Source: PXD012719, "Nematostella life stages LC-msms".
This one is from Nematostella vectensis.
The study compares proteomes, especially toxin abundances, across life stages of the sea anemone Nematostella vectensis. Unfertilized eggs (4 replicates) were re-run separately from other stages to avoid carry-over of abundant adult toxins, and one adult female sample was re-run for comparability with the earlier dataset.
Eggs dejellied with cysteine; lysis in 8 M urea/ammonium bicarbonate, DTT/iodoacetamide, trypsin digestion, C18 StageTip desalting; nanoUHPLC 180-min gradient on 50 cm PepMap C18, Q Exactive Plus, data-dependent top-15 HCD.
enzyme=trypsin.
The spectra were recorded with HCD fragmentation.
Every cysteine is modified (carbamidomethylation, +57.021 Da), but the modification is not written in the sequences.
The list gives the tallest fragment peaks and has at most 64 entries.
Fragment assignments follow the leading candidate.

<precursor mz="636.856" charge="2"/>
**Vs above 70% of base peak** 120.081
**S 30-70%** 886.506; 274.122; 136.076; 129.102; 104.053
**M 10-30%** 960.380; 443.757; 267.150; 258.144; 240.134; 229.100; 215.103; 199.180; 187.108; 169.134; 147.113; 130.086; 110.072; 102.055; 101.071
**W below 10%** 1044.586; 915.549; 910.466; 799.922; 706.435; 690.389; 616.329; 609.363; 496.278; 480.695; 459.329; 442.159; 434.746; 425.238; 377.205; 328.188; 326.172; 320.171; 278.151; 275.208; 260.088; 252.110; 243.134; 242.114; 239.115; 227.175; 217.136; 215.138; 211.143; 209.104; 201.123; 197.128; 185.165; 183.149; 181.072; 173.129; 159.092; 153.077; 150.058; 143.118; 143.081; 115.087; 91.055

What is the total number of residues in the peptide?
Length: 12 residues.

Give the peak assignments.
E immonium (102.055) | M immonium (104.053) | a2 (115.087) | y1-H2O (129.102) | y1-NH3 (130.086) | b2 (143.081) | y1 (147.113) | b3 (274.122) | y2 (278.151) | int PVE (326.172) | int VEV (328.188) | int PVEV (425.238) | y8^2 (443.757) | int PVEVA (496.278) | int PVEVAL (609.363) | y6 (690.389) | y8 (886.506)

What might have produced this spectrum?
AAMLPVEVALMK [99%]

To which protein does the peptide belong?
Ion transport domain-containing protein (NEMVEDRAFT_v1g232965, A7SB72), residues 185 to 196.

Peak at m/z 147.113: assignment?
m/z 147.113 represents y1, namely the last residue (K), charge 1+.